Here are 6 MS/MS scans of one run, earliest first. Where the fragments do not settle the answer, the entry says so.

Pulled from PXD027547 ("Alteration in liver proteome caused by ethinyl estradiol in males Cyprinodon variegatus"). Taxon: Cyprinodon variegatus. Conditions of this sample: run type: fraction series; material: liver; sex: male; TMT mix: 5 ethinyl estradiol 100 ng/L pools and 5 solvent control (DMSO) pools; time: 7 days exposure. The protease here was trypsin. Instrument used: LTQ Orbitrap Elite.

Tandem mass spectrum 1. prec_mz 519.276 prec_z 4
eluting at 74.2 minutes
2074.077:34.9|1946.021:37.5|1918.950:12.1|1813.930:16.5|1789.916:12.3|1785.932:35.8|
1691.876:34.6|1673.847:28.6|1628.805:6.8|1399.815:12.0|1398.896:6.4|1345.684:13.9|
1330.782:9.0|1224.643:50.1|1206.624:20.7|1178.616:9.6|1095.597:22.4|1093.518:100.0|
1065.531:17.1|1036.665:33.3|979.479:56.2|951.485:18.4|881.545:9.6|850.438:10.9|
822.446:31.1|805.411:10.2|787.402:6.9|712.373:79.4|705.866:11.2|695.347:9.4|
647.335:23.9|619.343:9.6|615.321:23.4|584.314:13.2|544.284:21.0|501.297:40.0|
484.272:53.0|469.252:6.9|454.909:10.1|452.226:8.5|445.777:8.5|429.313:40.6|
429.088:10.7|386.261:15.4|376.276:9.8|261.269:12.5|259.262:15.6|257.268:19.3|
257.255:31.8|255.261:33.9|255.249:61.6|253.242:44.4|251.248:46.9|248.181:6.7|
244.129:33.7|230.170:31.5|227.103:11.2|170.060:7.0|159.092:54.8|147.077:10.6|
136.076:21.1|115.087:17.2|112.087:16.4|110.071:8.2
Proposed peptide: (tmt)-RDYWENIRPASGRPQ (confidence 99%)
Calculated monoisotopic mass: 2073.0707 Da
Matched intensity: 54%
Ion assignments:
112.087,imm(R-NH3)
136.076,imm(Y)
147.077,y1
159.092,imm(W)
227.103,y2-NH3
230.170,cleaved tag
244.129,y2
454.909,b8³⁺
469.252,int(PASGR)
484.272,b2-NH3
501.297,b2
544.284,y5
615.321,y6
647.335,b3-NH3
695.347,y7-NH3
705.866,y12²⁺
712.373,y7
787.402,y13²⁺
822.446,a4
850.438,b4
951.485,a5
979.479,b5
1065.531,a6
1093.518,b6
1095.597,y10
1224.643,y11
1345.684,b8-NH3
1813.930,b13-NH3
2074.077,p

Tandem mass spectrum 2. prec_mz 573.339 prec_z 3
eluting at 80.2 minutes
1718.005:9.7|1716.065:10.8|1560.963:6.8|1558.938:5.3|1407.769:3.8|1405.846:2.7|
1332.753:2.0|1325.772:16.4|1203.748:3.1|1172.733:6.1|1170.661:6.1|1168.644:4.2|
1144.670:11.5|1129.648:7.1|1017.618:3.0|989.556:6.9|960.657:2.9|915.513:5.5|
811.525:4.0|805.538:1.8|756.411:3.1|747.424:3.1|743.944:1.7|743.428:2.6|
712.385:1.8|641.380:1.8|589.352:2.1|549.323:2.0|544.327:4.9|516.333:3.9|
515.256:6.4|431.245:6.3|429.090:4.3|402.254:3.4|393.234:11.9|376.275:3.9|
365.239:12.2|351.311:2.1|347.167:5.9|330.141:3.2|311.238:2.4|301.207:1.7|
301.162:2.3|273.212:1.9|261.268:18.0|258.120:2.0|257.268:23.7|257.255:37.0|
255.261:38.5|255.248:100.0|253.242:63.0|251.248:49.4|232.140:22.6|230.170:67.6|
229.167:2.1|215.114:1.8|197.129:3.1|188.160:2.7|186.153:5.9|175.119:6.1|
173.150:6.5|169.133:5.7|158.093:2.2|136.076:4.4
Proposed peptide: (tmt)-YPVTGVK(tmt)PAN(deam)GR (confidence 99%)
Calculated monoisotopic mass: 1716.9928 Da
Matched intensity: 27%
Organism: Cyprinodon variegatus
Ion assignments:
136.076,imm(Y)
158.093,y1-NH3
175.119,y1
215.114,y2-NH3
230.170,cleaved tag
232.140,y2
330.141,y3-NH3
347.167,y3
365.239,a1
393.234,b1
515.256,y5
589.352,b3
747.424,b5
1129.648,y9
1203.748,b7
1325.772,y11
1718.005,p

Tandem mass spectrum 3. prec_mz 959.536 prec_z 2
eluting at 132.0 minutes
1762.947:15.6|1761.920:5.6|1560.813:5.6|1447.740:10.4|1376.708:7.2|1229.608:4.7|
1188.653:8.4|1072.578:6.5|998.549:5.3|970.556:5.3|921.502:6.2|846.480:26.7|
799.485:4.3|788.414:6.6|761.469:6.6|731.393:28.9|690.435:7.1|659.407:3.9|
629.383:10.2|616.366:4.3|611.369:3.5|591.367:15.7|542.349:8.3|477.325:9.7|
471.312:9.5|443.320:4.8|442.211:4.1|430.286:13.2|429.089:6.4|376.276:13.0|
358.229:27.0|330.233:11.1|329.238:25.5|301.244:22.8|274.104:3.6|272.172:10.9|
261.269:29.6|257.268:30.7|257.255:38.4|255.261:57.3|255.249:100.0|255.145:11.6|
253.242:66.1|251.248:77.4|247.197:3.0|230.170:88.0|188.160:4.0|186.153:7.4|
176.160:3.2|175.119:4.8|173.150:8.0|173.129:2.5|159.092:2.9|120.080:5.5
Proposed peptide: (tmt)-QIASLGTGDTVGFAVPR (confidence 99%)
Calculated monoisotopic mass: 1917.0523 Da
Matched intensity: 28%
Ion assignments:
120.080,imm(F)
175.119,y1
230.170,cleaved tag
255.145,y2-NH3
272.172,y2
330.233,a1
358.229,b1
443.320,a2
471.312,b2
542.349,b3
611.369,b4-H2O
629.383,b4
799.485,b6
846.480,y8
1072.578,b9
1376.708,y14
1447.740,y15
1560.813,y16

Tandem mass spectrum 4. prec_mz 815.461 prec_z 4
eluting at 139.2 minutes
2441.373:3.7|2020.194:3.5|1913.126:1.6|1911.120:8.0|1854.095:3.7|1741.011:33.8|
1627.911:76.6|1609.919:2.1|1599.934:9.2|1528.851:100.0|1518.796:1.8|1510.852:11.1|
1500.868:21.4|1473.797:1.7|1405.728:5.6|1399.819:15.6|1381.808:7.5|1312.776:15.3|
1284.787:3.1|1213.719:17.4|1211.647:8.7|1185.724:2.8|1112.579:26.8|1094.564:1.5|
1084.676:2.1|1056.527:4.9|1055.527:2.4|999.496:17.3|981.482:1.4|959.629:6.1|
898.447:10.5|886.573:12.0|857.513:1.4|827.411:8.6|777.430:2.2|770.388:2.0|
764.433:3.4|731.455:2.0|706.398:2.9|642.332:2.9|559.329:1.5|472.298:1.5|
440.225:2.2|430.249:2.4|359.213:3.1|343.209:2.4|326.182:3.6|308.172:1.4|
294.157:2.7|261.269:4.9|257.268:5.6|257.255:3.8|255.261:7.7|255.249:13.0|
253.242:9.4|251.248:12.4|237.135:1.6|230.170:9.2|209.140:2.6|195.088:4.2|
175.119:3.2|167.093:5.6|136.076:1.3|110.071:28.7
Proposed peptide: (tmt)-AEVK(tmt)PTEVSEVIIGHVLTAGQGQNPAR (confidence 75%); none of these (confidence 25%)
Ion assignments:
110.071,imm(H)
167.093,int(GH-CO)
175.119,y1
195.088,int(GH)
209.140,int(HV-CO)
230.170,cleaved tag
237.135,int(HV)
294.157,int(GHV)
308.172,int(IGH)
326.182,y3-NH3
343.209,y3
430.249,b2
440.225,y4-NH3
642.332,y6
770.388,y7
827.411,y8
886.573,b4
898.447,y9
981.482,y10-H2O
999.496,y10
1084.676,b6
1094.564,y11-H2O
1112.579,y11
1185.724,a7
1211.647,y12
1213.719,b7
1284.787,a8
1312.776,b8
1381.808,b9-H2O
1399.819,b9
1405.728,y14
1500.868,a10
1510.852,b10-H2O
1528.851,b10
1609.919,b11-H2O
1741.011,b12
1854.095,b13
1911.120,b14

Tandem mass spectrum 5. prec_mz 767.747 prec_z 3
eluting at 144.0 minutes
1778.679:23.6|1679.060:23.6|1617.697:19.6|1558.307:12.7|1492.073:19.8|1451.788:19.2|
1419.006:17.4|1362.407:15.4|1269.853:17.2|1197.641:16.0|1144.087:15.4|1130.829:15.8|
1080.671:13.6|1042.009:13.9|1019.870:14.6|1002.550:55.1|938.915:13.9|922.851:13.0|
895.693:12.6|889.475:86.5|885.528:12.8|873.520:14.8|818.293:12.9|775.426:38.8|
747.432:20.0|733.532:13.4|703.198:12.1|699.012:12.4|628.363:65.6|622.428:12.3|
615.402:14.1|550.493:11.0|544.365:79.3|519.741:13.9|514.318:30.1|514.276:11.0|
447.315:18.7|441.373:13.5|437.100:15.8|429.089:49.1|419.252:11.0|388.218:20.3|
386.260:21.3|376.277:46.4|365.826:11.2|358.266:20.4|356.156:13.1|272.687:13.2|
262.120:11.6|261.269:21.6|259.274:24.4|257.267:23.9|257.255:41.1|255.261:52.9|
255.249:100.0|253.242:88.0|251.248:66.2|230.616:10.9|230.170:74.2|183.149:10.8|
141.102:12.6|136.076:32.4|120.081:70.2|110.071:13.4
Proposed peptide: (tmt)-GVQNFNLFSSEAYAPAK(tmt) (confidence 99%)
Calculated monoisotopic mass: 2300.2207 Da
Matched intensity: 40%
Organism: Cyprinodon variegatus
Ion assignments:
120.081,imm(F)
136.076,imm(Y)
230.170,cleaved tag
272.687,y3²⁺
358.266,a2
376.277,y1
386.260,b2
447.315,y2
514.318,b3
544.365,y3
615.402,y4
628.363,b4
747.432,a5
775.426,b5
889.475,b6
1002.550,b7

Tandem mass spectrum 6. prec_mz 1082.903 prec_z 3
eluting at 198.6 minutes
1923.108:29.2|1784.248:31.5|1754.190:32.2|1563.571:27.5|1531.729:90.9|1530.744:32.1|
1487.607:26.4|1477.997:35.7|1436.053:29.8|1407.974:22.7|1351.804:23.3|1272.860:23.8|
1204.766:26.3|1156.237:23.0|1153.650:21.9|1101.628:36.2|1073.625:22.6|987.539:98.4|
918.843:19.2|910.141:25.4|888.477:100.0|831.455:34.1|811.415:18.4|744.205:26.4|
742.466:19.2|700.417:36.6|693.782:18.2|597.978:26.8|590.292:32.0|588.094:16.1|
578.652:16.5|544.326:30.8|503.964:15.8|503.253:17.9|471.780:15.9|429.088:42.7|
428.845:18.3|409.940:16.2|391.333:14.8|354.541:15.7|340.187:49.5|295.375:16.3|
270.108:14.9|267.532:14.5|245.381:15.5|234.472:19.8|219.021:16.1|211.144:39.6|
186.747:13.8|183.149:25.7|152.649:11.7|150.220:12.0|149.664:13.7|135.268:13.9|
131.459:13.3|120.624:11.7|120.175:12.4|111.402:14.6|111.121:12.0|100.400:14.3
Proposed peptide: (tmt)-SNLVGMGVIPLEYLPGDTAESLGLTGQER as its M+1 isotope (confidence 85%); none of these (confidence 15%)
Calculated monoisotopic mass: 3244.6852 Da
Matched intensity: 27%
Organism: Cyprinodon variegatus
Ion assignments:
270.108,int(PGD)
340.187,int(PLE)
544.326,b3
590.292,y5
700.417,b5
831.455,b6
888.477,b7
987.539,b8
1530.744,y15